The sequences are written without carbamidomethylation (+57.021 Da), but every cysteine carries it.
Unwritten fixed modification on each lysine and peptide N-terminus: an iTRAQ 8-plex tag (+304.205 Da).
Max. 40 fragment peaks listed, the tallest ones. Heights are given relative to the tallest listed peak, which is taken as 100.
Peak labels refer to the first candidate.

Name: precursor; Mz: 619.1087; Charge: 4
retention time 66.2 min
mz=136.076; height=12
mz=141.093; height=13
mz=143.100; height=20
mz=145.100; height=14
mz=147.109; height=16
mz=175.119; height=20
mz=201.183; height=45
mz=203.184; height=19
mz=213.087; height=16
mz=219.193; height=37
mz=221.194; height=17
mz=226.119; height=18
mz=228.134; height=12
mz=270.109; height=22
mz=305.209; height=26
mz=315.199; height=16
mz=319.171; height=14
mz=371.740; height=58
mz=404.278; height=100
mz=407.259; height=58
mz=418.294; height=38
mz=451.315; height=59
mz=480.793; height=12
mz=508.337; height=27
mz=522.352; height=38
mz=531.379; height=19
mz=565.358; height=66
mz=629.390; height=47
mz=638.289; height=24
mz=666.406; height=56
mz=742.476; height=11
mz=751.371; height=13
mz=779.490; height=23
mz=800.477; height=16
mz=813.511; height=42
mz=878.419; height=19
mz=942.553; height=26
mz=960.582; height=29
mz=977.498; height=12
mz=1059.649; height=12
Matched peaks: y1 451.315; y2 522.352; b1 418.294; b7 942.553; tag ion 305.209; b2 531.379; b5 800.477
Shortlist:
#1 LLGPDAAINLTDPDGALAK | good
Mods: only the fixed ones
Calculated monoisotopic mass: 2472.4049 Da
Explained intensity: 19%
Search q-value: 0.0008
Protein match: Dynactin subunit 2 (DCTN2, Q13561)
Taxon: Homo sapiens
Neutral mass: 2472.406 Da
Residues the ladder does not order: G3-D5, I8-L17

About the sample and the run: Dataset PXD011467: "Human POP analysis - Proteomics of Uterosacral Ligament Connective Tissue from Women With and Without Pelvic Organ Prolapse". Organism: Homo sapiens. Recorded for this sample: material: uterosacral ligament connective tissue. The peptides come from proteins digested with trypsin. The instrument in this experiment was Q Exactive.